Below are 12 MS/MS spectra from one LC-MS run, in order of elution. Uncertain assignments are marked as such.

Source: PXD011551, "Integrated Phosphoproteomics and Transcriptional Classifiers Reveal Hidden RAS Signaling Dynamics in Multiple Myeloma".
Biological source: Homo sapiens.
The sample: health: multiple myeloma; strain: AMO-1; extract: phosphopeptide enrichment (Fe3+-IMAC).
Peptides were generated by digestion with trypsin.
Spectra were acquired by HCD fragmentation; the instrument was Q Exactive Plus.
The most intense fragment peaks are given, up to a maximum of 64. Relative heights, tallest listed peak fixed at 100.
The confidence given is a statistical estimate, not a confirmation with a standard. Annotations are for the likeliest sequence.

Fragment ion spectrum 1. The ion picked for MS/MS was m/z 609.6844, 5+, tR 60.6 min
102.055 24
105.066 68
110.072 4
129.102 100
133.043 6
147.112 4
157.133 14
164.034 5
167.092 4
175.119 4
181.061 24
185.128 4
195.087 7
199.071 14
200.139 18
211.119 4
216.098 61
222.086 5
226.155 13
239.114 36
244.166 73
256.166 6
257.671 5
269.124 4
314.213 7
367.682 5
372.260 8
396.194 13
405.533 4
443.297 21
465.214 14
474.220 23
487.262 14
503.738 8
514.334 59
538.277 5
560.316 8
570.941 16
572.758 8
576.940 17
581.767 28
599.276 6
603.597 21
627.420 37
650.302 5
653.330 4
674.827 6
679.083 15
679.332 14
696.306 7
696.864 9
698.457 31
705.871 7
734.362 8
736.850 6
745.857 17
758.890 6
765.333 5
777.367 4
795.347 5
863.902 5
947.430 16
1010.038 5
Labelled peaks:
m/z 147.11: y1
m/z 244.17: y2
m/z 372.26: y3
m/z 443.30: y4
m/z 514.33: y5
m/z 257.67: y5(2+)
m/z 627.42: y6
m/z 314.21: y6(2+)
m/z 698.46: y7
m/z 758.89: y14(2+)
m/z 216.10: b2
m/z 503.74: b9(2+)
m/z 129.10: y1-H2O
m/z 226.16: y2-H2O
m/z 199.07: b2-NH3
m/z 581.77: b11-H3PO4(2+)
m/z 256.17: internal-ALA
m/z 269.12: internal-PGN
m/z 734.36: internal-PVREHD
m/z 102.06: imm(E)
m/z 110.07: imm(H)
m/z 133.04: imm(C(cam))
Best candidate: SQPVREHDGSS[Phospho]PGNTGKENC[Carbamidomethyl]EALAAKPK
ID confidence: medium
Lower-ranked matches: SQPVREHDGS[Phospho]SPGNTGKENC[Carbamidomethyl]EALAAKPK [very low]
The site of the modification is ambiguous.

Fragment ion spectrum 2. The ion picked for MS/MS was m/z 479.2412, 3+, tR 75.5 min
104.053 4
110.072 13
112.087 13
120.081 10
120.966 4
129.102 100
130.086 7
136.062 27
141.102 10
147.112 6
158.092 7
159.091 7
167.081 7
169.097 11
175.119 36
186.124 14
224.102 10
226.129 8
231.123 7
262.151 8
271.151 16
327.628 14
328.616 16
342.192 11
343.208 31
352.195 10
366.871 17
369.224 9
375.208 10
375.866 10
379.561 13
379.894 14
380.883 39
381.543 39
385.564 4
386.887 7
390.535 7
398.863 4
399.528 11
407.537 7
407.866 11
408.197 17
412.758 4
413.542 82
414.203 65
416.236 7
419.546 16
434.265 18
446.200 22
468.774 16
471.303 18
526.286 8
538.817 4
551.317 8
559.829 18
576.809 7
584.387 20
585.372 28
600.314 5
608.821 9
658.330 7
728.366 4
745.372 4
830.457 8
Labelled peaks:
m/z 175.12: y1
m/z 343.21: y3
m/z 471.30: y4
m/z 584.39: y5
m/z 434.27: y7(2+)
m/z 186.12: b2
m/z 158.09: y1-NH3
m/z 468.77: y8-H3PO4(2+)
m/z 526.29: y9-H3PO4(2+)
m/z 576.81: y10-H3PO4(2+)
m/z 169.10: b2-NH3
m/z 112.09: imm(R-NH3)
m/z 159.09: imm(W)
Best candidate: GKTDS[Phospho]PWIKPAR
ID confidence: high
Lower-ranked matches: -
Chemical formula: C61H99N18O20P; Theoretical neutral mass: 1434.7021 Da; Explained intensity: 20%; Order not shown by the fragments: G1-K2, T3-S5, P6-W7, P10-A11

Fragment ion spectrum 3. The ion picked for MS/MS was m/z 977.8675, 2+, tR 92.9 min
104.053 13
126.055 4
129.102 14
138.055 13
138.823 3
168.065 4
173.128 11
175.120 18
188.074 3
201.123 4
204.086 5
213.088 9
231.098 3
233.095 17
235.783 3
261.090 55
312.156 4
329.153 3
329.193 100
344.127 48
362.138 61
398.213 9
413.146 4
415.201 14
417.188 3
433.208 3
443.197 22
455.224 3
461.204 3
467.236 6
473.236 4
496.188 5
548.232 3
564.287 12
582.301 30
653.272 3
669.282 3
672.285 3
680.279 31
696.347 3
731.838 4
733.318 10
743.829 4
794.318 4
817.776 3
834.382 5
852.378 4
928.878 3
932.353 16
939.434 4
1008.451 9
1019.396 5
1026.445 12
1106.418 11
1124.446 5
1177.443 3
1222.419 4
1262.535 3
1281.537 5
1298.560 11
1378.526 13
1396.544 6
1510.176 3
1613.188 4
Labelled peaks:
m/z 175.12: y1
m/z 329.19: y3
m/z 496.19: y4
m/z 680.28: y6
m/z 794.32: y7
m/z 1222.42: y11
m/z 261.09: b2
m/z 362.14: b3
m/z 461.20: b4
m/z 548.23: b5
m/z 733.32: b7
m/z 398.21: y4-H3PO4
m/z 582.30: y6-H3PO4
m/z 696.35: y7-H3PO4
m/z 1124.45: y11-H3PO4
m/z 1396.54: y14-H3PO4
m/z 344.13: b3-H2O
m/z 443.20: b4-H2O
m/z 233.10: a2
m/z 433.21: a4
m/z 928.88: parent-H3PO4(2+)
m/z 173.13: internal-TV-CO
m/z 201.12: internal-TV
m/z 213.09: internal-ET-H2O
m/z 231.10: internal-ET
m/z 104.05: imm(M)
Best candidate: METVSNAS[Phospho]SSSNPSS[Phospho]PGR
ID confidence: low
Lower-ranked matches: METVSNASS[Phospho]SSNPSS[Phospho]PGR [very low]; METVSNASSS[Phospho]SNPSS[Phospho]PGR [very low]; METVSNASSSS[Phospho]NPSS[Phospho]PGR [very low]
The site of the modification is ambiguous.

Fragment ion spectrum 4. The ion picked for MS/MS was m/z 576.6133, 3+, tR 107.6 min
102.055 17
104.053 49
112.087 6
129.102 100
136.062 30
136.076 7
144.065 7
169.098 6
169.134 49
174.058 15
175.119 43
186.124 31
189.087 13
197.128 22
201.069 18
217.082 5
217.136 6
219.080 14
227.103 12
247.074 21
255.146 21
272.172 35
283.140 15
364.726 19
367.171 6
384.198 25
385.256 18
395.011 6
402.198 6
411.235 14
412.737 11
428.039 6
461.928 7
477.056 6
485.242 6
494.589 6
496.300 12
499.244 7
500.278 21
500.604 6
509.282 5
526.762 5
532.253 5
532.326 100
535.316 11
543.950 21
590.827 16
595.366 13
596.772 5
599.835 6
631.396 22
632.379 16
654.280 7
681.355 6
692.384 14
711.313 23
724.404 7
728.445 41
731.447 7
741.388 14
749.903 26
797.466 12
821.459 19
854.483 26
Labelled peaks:
m/z 175.12: y1
m/z 272.17: y2
m/z 385.26: y3
m/z 532.33: y4
m/z 631.40: y5
m/z 728.45: y6
m/z 364.73: y6(2+)
m/z 741.39: y13(2+)
m/z 494.59: y13(3+)
m/z 247.07: b2
m/z 255.15: y2-NH3
m/z 797.47: y7-H3PO4
m/z 854.48: y8-H3PO4
m/z 535.32: y10-H3PO4(2+)
m/z 599.84: y11-H3PO4(2+)
m/z 692.38: y13-H3PO4(2+)
m/z 749.90: y14-H3PO4(2+)
m/z 219.08: a2
m/z 543.95: parent-H3PO4(3+)
m/z 169.13: internal-PV-CO
m/z 186.12: internal-GK
m/z 189.09: internal-ES-CO
m/z 197.13: internal-PV
m/z 217.08: internal-ES
m/z 402.20: internal-GKES
m/z 102.06: imm(E)
m/z 104.05: imm(M)
m/z 112.09: imm(R-NH3)
Best candidate: MDGKESKGS[Phospho]PVFLPR
ID confidence: high
Lower-ranked matches: -
Chemical formula: C72H119N20O25PS; Theoretical neutral mass: 1726.8114 Da; Explained intensity: 58%; Order not shown by the fragments: M1-D2, G3-S9

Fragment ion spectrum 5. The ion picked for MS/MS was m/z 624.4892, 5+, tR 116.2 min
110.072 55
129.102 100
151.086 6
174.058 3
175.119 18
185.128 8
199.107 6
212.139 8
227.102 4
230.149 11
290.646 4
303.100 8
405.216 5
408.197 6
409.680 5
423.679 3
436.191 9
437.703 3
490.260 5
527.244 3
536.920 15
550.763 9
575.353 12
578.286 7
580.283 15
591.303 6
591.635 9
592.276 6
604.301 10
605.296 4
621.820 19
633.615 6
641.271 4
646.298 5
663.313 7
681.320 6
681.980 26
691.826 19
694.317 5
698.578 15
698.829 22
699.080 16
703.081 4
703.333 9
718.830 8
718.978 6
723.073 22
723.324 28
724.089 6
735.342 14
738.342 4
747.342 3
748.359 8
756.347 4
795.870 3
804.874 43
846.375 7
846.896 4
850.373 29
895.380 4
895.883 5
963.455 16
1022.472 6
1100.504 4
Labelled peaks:
m/z 175.12: y1
m/z 490.26: y4
m/z 604.30: y5
m/z 735.34: y6
m/z 850.37: y7
m/z 963.46: y8
m/z 1100.50: y9
m/z 550.76: y9(2+)
m/z 663.31: y12(2+)
m/z 691.83: y13(2+)
m/z 756.35: y14(2+)
m/z 804.87: y15(2+)
m/z 536.92: y15(3+)
m/z 1022.47: y20(2+)
m/z 681.98: y20(3+)
m/z 230.15: b2
m/z 212.14: b2-H2O
m/z 405.22: b8-H3PO4(2+)
m/z 199.11: internal-TP
m/z 227.10: internal-PE
m/z 436.19: internal-PGSGH
m/z 110.07: imm(H)
Best candidate: KTPEGRAS[Phospho]PAPGSGHPEGPGAHLDMNSLDR
ID confidence: fairly high
Lower-ranked matches: -
Chemical formula: C126H201N42O47PS; Theoretical neutral mass: 3117.4088 Da; Explained intensity: 43%; Order not shown by the fragments: K1-T2, P3-A10, P11-H15, P19-A21, S27-D29

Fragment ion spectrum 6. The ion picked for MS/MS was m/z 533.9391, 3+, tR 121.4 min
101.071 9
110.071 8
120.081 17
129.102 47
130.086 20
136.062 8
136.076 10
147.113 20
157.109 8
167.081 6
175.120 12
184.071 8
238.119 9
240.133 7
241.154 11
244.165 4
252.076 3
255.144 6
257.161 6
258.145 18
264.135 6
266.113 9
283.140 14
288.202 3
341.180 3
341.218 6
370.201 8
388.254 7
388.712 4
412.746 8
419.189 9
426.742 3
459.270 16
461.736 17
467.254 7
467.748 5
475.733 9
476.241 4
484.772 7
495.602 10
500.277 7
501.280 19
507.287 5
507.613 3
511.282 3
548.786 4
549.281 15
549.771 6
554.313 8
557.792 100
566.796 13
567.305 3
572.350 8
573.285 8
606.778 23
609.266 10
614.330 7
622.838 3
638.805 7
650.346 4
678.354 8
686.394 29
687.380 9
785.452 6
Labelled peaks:
m/z 147.11: y1
m/z 388.25: y3
m/z 650.35: y5
m/z 467.75: y8(2+)
m/z 157.11: b2(2+)
m/z 419.19: b7(2+)
m/z 475.73: b8(2+)
m/z 606.78: b10(2+)
m/z 129.10: y1-H2O
m/z 130.09: y1-NH3
m/z 257.16: y2-H2O
m/z 258.15: y2-NH3
m/z 241.15: b4-H3PO4(2+)
m/z 370.20: b7-H3PO4(2+)
m/z 426.74: b8-H3PO4(2+)
m/z 500.28: b9-H3PO4(2+)
m/z 557.79: b10-H3PO4(2+)
m/z 614.33: b11-H3PO4(2+)
m/z 678.35: b12-H3PO4(2+)
m/z 501.28: parent-H3PO4(3+)
m/z 101.07: imm(Q)
m/z 120.08: imm(F)
Best candidate: RRVS[Phospho]SNGIFDLQK
ID confidence: medium
Lower-ranked matches: RRVSS[Phospho]NGIFDLQK [very low]
The site of the modification is ambiguous.

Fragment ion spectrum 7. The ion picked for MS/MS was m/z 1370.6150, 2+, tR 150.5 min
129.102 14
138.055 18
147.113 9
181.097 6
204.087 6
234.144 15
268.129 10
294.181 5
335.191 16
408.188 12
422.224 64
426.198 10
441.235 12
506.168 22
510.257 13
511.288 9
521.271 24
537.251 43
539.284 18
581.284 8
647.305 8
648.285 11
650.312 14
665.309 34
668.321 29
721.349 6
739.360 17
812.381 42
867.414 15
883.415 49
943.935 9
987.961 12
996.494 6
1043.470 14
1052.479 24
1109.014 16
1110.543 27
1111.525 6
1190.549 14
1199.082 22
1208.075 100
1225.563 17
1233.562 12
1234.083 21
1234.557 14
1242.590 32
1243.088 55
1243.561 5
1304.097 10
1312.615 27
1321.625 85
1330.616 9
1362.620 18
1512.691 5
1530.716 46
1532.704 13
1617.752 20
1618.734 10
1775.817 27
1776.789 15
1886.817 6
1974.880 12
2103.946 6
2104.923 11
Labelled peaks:
m/z 147.11: y1
m/z 234.14: y2
m/z 335.19: y3
m/z 422.22: y4
m/z 537.25: y5
m/z 665.31: y6
m/z 812.38: y7
m/z 883.42: y8
m/z 996.49: y9
m/z 1110.54: y10
m/z 1225.56: y11
m/z 1362.62: y12
m/z 1530.72: y14
m/z 1617.75: y15
m/z 1775.82: y17
m/z 987.96: y19(2+)
m/z 2103.95: y20
m/z 1052.48: y20(2+)
m/z 1109.01: y21(2+)
m/z 1208.08: y23(2+)
m/z 129.10: y1-H2O
m/z 647.31: y6-H2O
m/z 648.29: y6-NH3
m/z 1512.69: y14-H2O
m/z 943.94: y18-NH3(2+)
m/z 1043.47: y20-H2O(2+)
m/z 1242.59: y24-H3PO4(2+)
m/z 426.20: b5-H3PO4
m/z 506.17: b5-H2O
m/z 539.28: b6-H3PO4
m/z 668.32: b7-H3PO4
m/z 739.36: b8-H3PO4
m/z 867.41: b9-H3PO4
m/z 1532.70: b16-H3PO4
m/z 1321.63: parent-H3PO4(2+)
m/z 441.24: internal-PTIE
m/z 1243.09: y24-H3PO4(2+)+i
Best candidate: SAS[Phospho]PTIEAQGTSPAHDNIAFQDSTSK
ID confidence: fairly high
Lower-ranked matches: -
Chemical formula: C111H175N32O47P; Theoretical neutral mass: 2739.2025 Da; Explained intensity: 75%; Order not shown by the fragments: S1-S3, P4-T5, A8-Q9, G10-T11, P13-A14

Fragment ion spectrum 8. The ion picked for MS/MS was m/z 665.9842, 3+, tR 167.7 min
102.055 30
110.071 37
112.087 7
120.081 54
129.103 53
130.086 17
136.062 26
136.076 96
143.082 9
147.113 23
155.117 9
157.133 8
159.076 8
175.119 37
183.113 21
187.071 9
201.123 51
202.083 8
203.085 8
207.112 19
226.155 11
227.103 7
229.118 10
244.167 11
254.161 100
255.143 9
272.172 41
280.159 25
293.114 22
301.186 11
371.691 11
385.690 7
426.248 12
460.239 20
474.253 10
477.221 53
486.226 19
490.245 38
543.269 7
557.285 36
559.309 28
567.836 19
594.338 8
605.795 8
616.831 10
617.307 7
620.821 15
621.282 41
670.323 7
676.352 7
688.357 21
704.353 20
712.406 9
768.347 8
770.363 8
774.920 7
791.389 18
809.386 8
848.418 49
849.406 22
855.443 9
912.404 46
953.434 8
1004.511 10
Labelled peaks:
m/z 175.12: y1
m/z 272.17: y2
m/z 490.25: y4
m/z 621.28: y5
m/z 768.35: y6
m/z 912.40: y8
m/z 670.32: y13(2+)
m/z 254.16: b2
m/z 770.36: b6
m/z 385.69: b6(2+)
m/z 486.23: b9(2+)
m/z 255.14: y2-NH3
m/z 426.25: y4-CH4SO
m/z 557.29: y5-CH4SO
m/z 704.35: y6-CH4SO
m/z 791.39: y7-CH4SO
m/z 460.24: b4-H3PO4
m/z 559.31: b5-H3PO4
m/z 280.16: b5-H3PO4(2+)
m/z 809.39: b7-H2O
m/z 953.43: b9-H2O
m/z 477.22: b9-H2O(2+)
m/z 605.80: b12-H2O(2+)
m/z 183.11: internal-SL-H2O
m/z 201.12: internal-SL
m/z 202.08: internal-GGS
m/z 203.09: internal-MA
m/z 110.07: imm(H)
m/z 112.09: imm(R-NH3)
m/z 120.08: imm(F)
Best candidate: RPHS[Phospho]VIGGSLGSFMAM[Oxidation]PR
ID confidence: medium
Lower-ranked matches: RPHS[Phospho]VIGGSLGSFM[Oxidation]AMPR [very low]
The site of the modification is ambiguous.

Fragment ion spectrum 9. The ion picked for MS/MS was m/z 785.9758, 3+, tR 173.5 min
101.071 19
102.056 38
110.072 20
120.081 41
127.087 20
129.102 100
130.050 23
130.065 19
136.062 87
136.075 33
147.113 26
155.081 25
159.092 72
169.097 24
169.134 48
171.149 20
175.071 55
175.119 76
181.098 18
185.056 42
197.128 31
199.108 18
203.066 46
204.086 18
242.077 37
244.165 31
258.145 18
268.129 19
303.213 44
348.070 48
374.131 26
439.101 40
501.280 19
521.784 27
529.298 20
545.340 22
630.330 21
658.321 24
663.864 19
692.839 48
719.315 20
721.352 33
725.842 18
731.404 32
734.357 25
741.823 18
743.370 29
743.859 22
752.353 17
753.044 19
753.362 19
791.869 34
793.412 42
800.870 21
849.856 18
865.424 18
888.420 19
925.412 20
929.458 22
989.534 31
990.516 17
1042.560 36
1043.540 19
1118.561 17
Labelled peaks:
m/z 175.12: y1
m/z 303.21: y2
m/z 545.34: y4
m/z 731.40: y6
m/z 203.07: b2
m/z 374.13: b4
m/z 1042.56: y9-H3PO4
m/z 521.78: y9-H3PO4(2+)
m/z 658.32: y12-H3PO4(2+)
m/z 741.82: y13-H3PO4(2+)
m/z 849.86: y15-H3PO4(2+)
m/z 185.06: b2-H2O
m/z 242.08: b3-H2O
m/z 175.07: a2
m/z 102.06: imm(E)
m/z 159.09: imm(W)
Best candidate: DSGNWDTS[Phospho]GSELS[Phospho]EGELEKR
ID confidence: fairly high
Lower-ranked matches: DSGNWDTSGS[Phospho]ELS[Phospho]EGELEKR [very low]; DSGNWDT[Phospho]SGSELS[Phospho]EGELEKR [very low]
The site of the modification is ambiguous.
Chemical formula: C89H140N26O45P2; Theoretical neutral mass: 2354.8941 Da; Explained intensity: 31%; Order not shown by the fragments: D1-S2, G3-N4, W5-E14, G15-E16, L17-E18

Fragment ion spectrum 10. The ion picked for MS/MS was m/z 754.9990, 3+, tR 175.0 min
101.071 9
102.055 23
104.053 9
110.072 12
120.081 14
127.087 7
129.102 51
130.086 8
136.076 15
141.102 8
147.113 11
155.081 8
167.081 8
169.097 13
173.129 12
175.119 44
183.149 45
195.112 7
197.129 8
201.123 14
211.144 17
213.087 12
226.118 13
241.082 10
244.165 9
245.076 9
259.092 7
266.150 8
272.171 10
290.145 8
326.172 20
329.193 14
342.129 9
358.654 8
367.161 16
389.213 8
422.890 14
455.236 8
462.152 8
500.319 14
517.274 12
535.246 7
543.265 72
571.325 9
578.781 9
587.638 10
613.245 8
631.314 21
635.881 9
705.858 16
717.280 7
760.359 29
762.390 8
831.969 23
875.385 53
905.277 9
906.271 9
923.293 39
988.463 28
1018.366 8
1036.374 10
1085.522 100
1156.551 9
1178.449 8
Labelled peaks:
m/z 175.12: y1
m/z 290.15: y2
m/z 389.21: y3
m/z 195.11: y3(2+)
m/z 517.27: y5
m/z 631.31: y6
m/z 760.36: y7
m/z 875.39: y8
m/z 988.46: y9
m/z 1085.52: y10
m/z 543.27: y10(2+)
m/z 1156.55: y11
m/z 578.78: y11(2+)
m/z 226.12: b2
m/z 923.29: b8
m/z 1036.37: b9
m/z 1178.45: b11
m/z 367.16: b4-NH3
m/z 613.25: b6-H3PO4
m/z 905.28: b8-H2O
m/z 906.27: b8-NH3
m/z 1018.37: b9-H2O
m/z 101.07: a1
m/z 127.09: internal-PG-CO
m/z 141.10: internal-AP-CO
m/z 155.08: internal-PG
m/z 169.10: internal-AP
m/z 183.15: internal-PL-CO
m/z 211.14: internal-PL
m/z 213.09: internal-PD
m/z 245.08: internal-DE
m/z 326.17: internal-PDL
m/z 102.06: imm(E)
Best candidate: QPGTC[Carbamidomethyl]S[Phospho]PDLAAPLDENGAVDR
ID confidence: high
Lower-ranked matches: -
Chemical formula: C89H144N27O38PS; Theoretical neutral mass: 2261.9624 Da; Explained intensity: 65%; Order not shown by the fragments: Q1-P2, G3-D8, G17-A18

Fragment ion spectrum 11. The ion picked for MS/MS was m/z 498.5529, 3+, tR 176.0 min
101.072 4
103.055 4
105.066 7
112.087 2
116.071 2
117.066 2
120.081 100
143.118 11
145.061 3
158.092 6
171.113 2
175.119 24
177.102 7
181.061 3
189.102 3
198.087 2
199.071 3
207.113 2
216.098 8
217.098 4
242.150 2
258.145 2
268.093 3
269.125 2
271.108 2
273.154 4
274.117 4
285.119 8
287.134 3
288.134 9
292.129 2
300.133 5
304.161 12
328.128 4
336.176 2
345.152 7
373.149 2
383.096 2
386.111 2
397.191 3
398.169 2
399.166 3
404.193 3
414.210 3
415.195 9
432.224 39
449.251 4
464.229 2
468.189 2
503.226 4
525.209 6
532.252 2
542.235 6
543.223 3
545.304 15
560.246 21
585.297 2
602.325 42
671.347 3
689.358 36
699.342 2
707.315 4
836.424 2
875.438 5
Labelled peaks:
m/z 175.12: y1
m/z 304.16: y2
m/z 432.22: y3
m/z 545.30: y4
m/z 273.15: y4(2+)
m/z 602.33: y5
m/z 689.36: y6
m/z 836.42: y7
m/z 216.10: b2
m/z 383.10: b3
m/z 158.09: y1-NH3
m/z 287.13: y2-NH3
m/z 414.21: y3-H2O
m/z 415.20: y3-NH3
m/z 585.30: y5-NH3
m/z 671.35: y6-H2O
m/z 336.18: y6-H2O(2+)
m/z 875.44: y8-H2O
m/z 198.09: b2-H2O
m/z 199.07: b2-NH3
m/z 285.12: b3-H3PO4
m/z 503.23: b5-H3PO4
m/z 560.25: b6-H3PO4
m/z 707.32: b7-H3PO4
m/z 117.07: internal-SG-CO
m/z 143.12: internal-GL-CO
m/z 145.06: internal-SG
m/z 171.11: internal-GL
m/z 242.15: internal-LQ
m/z 258.15: internal-SGL
m/z 274.12: internal-GFS-H2O
m/z 292.13: internal-GFS
m/z 386.11: internal-S[Phospho]FA
m/z 101.07: imm(Q)
m/z 112.09: imm(R-NH3)
m/z 120.08: imm(F)
Best candidate: SQS[Phospho]FAGFSGLQER
ID confidence: high
Lower-ranked matches: -
Chemical formula: C61H93N18O24P; Theoretical neutral mass: 1492.6348 Da; Explained intensity: 79%; Order not shown by the fragments: S1-Q2, F4-G6

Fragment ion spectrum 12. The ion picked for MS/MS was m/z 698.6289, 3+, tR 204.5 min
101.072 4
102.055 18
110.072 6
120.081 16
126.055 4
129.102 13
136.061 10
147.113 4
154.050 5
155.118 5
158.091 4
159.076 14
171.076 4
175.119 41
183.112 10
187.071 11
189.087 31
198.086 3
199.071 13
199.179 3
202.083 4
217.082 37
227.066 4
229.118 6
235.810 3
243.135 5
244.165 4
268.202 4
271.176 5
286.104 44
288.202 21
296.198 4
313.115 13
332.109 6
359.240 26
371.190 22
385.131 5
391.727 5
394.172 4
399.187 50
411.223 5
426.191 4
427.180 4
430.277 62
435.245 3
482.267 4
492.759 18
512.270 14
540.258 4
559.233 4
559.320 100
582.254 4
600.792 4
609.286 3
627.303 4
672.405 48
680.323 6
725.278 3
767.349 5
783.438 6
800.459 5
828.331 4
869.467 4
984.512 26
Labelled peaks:
m/z 175.12: y1
m/z 288.20: y2
m/z 359.24: y3
m/z 430.28: y4
m/z 559.32: y5
m/z 672.41: y6
m/z 800.46: y7
m/z 217.08: b2
m/z 725.28: b6
m/z 158.09: y1-NH3
m/z 271.18: y2-NH3
m/z 783.44: y7-NH3
m/z 391.73: y7-H2O(2+)
m/z 435.25: y8-H3PO4(2+)
m/z 984.51: y9-H3PO4
m/z 492.76: y9-H3PO4(2+)
m/z 600.79: y11-H3PO4(2+)
m/z 199.07: b2-H2O
m/z 286.10: b3-H3PO4
m/z 399.19: b4-H3PO4
m/z 512.27: b5-H3PO4
m/z 627.30: b6-H3PO4
m/z 189.09: a2
m/z 159.08: internal-AS
m/z 187.07: internal-DA
m/z 229.12: internal-ID
m/z 243.14: internal-LE
m/z 332.11: internal-SED
m/z 371.19: internal-QLE
m/z 394.17: internal-S[Phospho]LI
m/z 101.07: imm(Q)
m/z 102.06: imm(E)
Best candidate: SES[Phospho]LIDASEDS[Phospho]QLEAAIR
ID confidence: fairly high
Lower-ranked matches: S[Phospho]ESLIDASEDS[Phospho]QLEAAIR [very low]
The site of the modification is ambiguous.
Chemical formula: C79H134N22O40P2; Theoretical neutral mass: 2092.8603 Da; Explained intensity: 79%; Order not shown by the fragments: S1-E2, S3-D6, A7-S11